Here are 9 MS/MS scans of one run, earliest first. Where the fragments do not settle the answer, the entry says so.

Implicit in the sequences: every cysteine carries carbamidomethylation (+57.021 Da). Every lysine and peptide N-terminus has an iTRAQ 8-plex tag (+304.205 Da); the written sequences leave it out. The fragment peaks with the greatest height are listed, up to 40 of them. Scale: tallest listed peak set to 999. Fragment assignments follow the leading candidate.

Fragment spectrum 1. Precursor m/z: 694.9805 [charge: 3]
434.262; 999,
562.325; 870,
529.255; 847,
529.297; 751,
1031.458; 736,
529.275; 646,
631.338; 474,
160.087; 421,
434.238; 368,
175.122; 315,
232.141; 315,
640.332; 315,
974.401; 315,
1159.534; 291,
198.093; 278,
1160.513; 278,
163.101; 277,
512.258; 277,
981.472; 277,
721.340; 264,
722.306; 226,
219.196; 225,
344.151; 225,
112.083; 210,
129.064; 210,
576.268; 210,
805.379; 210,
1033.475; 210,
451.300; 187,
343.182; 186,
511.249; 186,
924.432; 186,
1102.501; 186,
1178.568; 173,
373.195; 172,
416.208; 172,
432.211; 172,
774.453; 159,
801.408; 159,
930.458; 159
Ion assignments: no ion series assigned
Proposed peptide: no reliable match

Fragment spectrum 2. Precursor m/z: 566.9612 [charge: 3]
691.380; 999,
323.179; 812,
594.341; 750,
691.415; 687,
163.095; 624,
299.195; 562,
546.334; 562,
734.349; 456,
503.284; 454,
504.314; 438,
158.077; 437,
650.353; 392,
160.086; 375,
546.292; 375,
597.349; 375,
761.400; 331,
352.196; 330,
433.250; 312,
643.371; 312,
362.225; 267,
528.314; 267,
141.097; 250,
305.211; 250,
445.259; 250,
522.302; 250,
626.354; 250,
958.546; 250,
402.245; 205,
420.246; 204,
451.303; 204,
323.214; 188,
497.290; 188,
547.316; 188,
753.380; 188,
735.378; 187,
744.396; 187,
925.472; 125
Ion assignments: y4+ (402.245), y5+ +T (503.284), y6+ +F (650.353), b3+ +GAA (504.314), y7-NH3+ (761.400), whole tag (305.211)
Proposed peptide: GAANDSTQFTVAGR
Chance of being right: 80%
Lower-ranked matches: other (confidence 20%)

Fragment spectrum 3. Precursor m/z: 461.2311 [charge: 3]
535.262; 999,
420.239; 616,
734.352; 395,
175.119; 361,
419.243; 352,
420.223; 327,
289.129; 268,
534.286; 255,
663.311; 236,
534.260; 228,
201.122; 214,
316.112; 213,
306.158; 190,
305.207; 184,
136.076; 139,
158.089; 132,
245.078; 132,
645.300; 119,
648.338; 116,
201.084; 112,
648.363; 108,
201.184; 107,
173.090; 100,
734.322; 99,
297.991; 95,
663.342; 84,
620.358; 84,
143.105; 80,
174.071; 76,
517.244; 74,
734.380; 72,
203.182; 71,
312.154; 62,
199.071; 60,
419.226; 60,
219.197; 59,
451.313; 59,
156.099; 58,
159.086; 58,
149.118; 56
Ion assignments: no ion series assigned
Proposed peptide: unidentified

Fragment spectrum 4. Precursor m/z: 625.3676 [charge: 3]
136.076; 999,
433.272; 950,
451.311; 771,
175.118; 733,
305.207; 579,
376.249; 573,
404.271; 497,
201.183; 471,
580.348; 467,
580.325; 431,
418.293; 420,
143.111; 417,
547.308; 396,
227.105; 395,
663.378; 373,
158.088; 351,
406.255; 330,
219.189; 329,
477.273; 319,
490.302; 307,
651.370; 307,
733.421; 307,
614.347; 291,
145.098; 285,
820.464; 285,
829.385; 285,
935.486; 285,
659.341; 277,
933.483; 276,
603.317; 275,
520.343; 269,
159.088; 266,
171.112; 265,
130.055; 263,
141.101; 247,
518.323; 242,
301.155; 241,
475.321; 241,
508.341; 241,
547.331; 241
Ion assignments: no ion series assigned
Proposed peptide: no confident match

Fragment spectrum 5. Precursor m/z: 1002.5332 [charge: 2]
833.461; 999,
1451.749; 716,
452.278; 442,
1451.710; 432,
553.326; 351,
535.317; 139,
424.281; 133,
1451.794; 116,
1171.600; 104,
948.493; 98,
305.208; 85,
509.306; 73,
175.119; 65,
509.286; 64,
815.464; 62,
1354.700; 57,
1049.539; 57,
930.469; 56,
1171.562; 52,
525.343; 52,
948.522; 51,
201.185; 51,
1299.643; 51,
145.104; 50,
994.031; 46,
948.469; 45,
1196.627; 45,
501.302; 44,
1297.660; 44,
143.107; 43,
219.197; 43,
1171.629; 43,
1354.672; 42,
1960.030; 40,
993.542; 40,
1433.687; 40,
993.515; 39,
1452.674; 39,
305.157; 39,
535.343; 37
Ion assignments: no ion series assigned
Proposed peptide: unassigned

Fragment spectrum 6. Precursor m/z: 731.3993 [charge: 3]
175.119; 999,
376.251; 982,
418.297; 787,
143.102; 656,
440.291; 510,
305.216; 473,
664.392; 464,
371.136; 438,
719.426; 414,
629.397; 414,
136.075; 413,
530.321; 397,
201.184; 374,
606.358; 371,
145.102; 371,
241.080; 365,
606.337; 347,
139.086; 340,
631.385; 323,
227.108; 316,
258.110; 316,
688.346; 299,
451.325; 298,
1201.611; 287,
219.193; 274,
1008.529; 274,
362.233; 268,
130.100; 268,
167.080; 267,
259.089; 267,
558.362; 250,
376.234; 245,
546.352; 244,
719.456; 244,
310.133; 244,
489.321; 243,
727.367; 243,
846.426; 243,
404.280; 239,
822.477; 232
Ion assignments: no ion series assigned
Proposed peptide: none found

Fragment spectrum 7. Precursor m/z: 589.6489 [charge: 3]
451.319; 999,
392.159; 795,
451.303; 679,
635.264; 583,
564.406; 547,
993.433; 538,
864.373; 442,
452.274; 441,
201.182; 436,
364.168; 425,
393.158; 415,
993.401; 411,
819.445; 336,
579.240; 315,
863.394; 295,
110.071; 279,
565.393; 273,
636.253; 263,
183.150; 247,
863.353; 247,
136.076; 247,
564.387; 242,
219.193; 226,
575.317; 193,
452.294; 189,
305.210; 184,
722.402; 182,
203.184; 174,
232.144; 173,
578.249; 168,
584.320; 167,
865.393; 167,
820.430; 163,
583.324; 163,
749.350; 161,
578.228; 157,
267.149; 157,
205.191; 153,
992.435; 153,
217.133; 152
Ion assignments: no ion series assigned
Proposed peptide: no reliable match

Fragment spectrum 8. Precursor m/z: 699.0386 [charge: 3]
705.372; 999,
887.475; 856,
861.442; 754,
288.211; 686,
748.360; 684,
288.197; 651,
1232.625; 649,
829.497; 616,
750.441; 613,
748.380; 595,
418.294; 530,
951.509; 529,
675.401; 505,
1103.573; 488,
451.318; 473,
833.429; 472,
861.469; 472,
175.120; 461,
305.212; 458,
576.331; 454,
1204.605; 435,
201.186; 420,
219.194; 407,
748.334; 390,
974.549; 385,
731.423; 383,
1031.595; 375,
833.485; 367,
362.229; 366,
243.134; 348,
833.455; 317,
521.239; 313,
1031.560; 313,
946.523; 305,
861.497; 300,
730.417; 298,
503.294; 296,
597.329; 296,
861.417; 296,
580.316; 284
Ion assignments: no ion series assigned
Proposed peptide: no reliable match

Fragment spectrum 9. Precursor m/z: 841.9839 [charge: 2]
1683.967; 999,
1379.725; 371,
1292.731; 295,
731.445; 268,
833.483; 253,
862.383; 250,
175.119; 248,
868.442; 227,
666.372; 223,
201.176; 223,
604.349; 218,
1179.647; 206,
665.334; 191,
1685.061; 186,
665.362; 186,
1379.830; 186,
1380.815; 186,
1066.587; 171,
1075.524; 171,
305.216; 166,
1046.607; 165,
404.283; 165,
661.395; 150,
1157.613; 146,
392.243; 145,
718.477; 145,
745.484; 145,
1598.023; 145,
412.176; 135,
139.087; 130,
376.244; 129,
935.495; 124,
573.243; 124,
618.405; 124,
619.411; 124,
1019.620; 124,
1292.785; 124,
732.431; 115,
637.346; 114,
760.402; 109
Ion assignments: y1+ +R (175.119), y5+ (665.362), b1+ +S (392.243), b3+ +LL (618.405), b10+ (1379.830), parent-NH3++ (833.483)
Proposed peptide: SLLVVSDLFTER
Chance of being right: 75%
Lower-ranked matches: other (confidence 25%)

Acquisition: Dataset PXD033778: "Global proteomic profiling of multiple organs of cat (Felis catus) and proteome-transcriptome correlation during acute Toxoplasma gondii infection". In terms of species, the sample is from Felis catus. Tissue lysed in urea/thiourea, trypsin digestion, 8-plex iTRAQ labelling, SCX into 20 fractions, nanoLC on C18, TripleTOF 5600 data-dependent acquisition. Experimental condition: time: 7 days post-infection. Enzymatic digestion was performed using trypsin. Source instrument: TripleTOF 5600.